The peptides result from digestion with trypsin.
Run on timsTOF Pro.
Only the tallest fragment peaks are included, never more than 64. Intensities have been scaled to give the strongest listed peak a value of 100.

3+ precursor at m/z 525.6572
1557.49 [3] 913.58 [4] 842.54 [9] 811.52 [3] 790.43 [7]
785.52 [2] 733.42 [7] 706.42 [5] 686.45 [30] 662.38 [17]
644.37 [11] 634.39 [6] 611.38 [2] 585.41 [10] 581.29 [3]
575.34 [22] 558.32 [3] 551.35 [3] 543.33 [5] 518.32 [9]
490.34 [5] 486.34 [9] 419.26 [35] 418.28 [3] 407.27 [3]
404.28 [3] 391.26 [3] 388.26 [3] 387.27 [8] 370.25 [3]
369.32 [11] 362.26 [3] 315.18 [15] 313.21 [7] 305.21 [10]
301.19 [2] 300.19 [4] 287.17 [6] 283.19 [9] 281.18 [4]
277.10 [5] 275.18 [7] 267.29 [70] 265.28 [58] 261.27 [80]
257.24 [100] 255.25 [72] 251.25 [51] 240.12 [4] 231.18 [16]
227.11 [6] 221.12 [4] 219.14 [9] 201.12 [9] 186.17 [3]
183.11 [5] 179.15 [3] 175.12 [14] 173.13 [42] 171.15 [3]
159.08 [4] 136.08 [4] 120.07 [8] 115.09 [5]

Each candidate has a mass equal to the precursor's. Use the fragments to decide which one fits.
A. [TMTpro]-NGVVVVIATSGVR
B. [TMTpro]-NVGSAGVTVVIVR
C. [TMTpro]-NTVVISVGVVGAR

It's B: [TMTpro]-NVGSAGVTVVIVR. Matching the b and y ions to the spectrum gives 3 for A, 14 for B and 2 for C.

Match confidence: confident
Peak assignments:
y1: 175.12
y3-NH3: 370.25
y3: 387.27
a1: 391.26
b1: 419.26
y4: 486.34
b2: 518.32
b3-NH3: 558.32
b3: 575.34
y5: 585.41
b4-H2O: 644.37
b4: 662.38
y6: 686.45
b5: 733.42
y7: 785.52
b6: 790.43
y8: 842.54
y9: 913.58